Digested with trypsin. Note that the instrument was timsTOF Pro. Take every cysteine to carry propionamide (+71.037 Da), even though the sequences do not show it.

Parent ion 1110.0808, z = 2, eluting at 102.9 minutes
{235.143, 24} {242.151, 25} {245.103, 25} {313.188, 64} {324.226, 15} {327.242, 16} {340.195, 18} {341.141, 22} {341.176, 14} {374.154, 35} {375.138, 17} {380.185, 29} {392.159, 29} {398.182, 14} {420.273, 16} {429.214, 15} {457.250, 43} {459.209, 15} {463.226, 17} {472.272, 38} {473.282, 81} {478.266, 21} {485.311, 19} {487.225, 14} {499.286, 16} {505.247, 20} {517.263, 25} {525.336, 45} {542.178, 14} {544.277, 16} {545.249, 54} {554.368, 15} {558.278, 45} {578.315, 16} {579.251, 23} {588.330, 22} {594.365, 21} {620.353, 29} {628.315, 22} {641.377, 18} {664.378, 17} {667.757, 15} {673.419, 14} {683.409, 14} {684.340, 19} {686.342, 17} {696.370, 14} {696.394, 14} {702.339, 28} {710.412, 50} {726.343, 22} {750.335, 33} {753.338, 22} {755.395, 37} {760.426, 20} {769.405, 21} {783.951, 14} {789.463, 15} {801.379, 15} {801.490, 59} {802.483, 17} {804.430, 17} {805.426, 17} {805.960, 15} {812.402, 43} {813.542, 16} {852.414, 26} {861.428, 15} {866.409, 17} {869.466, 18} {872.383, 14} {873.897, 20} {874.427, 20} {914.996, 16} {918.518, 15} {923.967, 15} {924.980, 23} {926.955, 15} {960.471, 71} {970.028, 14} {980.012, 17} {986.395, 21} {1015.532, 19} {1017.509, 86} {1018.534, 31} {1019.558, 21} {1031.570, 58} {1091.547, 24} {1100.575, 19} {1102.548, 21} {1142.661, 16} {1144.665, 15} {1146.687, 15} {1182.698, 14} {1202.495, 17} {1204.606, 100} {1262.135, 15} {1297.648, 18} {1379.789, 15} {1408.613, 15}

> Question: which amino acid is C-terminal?
Cysteine (C)

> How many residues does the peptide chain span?
20 residues in total.

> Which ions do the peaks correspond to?
392.159: y3, 505.247: y4, 750.335: y6, 960.471: y8, 242.151: b3, 313.188: b4, 525.336: b6, 801.490: b8, 1031.570: b10, 1144.665: b11, 375.138: y3-NH3

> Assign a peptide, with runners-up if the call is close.
ALGAIVYITEIDPICALQAC (prob. 0.99)

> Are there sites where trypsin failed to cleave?
None present.